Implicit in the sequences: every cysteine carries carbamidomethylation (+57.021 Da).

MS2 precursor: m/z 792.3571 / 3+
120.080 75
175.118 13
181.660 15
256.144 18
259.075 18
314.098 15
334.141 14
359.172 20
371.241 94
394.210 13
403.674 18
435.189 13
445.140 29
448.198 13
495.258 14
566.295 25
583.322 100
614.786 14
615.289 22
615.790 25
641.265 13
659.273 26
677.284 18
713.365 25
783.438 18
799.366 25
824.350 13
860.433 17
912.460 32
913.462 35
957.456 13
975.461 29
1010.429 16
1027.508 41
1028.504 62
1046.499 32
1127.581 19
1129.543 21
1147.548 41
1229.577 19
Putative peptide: EM(ox)ADLTFADAFTADFFATW(kyn)GK [good, 90%]
Modified residues: oxidation on M2 and oxidation to kynurenine on W19
Monoisotopic mass: 2374.0464 Da
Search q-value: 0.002
Protein: Probable enoyl-CoA hydratase EchA8 (echA8, P9WNN9)
Location: 69-89
Species: Mycobacterium tuberculosis
Observed mass: 2374.049 Da
Order not shown by the fragments: E1-T6, A8-F11, W19-K21
Fragment annotation:
ion	m/z
y_3	394.210
y_4	495.258
y_5	566.295
y_6	713.365
y_7	860.433
y_8	975.461
y_9	1046.499
y_10	1147.548
b_6	677.284
b_7	824.350
y_8-H2O	957.456
y_10-H2O	1129.543
b_2-H2O	259.075
b_4-H2O	445.140
b_6-H2O	659.273
int(FAD)	334.141
int(TFAD)	435.189
imm(F)	120.080

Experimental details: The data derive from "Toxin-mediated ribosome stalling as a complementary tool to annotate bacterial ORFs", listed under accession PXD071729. Organism of origin: Mycobacterium tuberculosis H37Rv. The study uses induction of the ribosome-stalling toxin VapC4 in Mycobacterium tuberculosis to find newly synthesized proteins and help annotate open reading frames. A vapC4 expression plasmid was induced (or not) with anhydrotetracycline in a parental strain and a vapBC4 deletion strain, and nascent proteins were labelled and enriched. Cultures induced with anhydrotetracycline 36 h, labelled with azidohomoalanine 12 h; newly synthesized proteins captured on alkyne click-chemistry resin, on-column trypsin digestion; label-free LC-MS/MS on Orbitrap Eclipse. For digestion, trypsin was used. Analysis was carried out on Orbitrap Eclipse.